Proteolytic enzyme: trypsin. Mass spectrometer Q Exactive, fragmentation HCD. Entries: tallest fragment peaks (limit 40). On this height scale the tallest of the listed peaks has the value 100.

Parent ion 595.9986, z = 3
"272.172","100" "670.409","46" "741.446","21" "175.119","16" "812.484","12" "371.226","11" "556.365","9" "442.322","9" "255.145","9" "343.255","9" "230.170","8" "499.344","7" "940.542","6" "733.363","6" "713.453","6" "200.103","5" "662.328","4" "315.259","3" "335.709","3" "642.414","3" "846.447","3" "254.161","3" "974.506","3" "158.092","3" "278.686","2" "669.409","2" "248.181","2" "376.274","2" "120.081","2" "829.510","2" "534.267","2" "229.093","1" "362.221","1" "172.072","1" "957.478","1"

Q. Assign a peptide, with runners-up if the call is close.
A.
1. [+229.1629]-IVGGNAAQLAQFDPR (0.99)

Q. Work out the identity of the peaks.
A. 120.081 [imm(F)], 158.092 [y1-NH3], 172.072 [int GN], 175.119 [y1], 200.103 [int AQ], 229.093 [int GGN], 230.170 [intact tag], 254.161 [y2-H2O], 255.145 [y2-NH3], 272.172 [y2], 315.259 [a1], 343.255 [b1], 442.322 [b2], 499.344 [b3], 534.267 [y4], 556.365 [b4], 642.414 [a5], 662.328 [y5], 670.409 [b5], 713.453 [a6], 733.363 [y6], 741.446 [b6], 812.484 [b7], 846.447 [y7], 940.542 [b8], 957.478 [y8-NH3], 974.506 [y8]